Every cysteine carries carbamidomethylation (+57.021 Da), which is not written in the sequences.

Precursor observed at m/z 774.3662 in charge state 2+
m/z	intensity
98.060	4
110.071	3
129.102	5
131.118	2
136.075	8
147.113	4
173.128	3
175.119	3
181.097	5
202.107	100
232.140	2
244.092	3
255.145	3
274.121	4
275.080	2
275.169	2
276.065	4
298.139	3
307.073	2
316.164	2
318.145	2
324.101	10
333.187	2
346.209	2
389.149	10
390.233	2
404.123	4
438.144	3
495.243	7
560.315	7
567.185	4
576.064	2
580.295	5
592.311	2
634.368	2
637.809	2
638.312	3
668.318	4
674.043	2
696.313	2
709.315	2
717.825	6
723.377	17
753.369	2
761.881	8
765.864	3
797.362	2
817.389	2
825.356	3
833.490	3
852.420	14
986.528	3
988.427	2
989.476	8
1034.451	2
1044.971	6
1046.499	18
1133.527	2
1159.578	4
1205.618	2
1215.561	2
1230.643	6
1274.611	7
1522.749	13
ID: LCDLGHEYGAVTGR, very high, 99%
Modifications: only the fixed ones
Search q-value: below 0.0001
Protein match: Adenylosuccinate synthetase (purA, A0A2G8ICI1)
Measured neutral mass: 1546.718 Da
Peak identities: y_1 = 175.119; y_2 = 232.140; y_3 = 333.187; y_6 = 560.315; y_7 = 723.377; y_8 = 852.420; y_9 = 989.476; y_9^2 = 495.243; y_10 = 1046.499; y_11 = 1159.578; y_11^2 = 580.295; y_12 = 1274.611; y_12^2 = 637.809; y_13^2 = 717.825; b_2 = 274.121; b_3 = 389.149; b_6 = 696.313; b_7 = 825.356; b_8 = 988.427; y_3-17 = 316.164; y_13-17^2 = 709.315; a_6 = 668.318; a_7 = 797.362; immonium H = 110.071; immonium Y = 136.075; y_12^2 isotope = 638.312

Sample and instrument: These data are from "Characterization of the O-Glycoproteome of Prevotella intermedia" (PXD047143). The sample was prepared from Prevotella intermedia ATCC 25611 = DSM 20706. Experimental condition: strain: ATCC 25611. Peptides were generated by digestion with trypsin. Run on Orbitrap Fusion Lumos.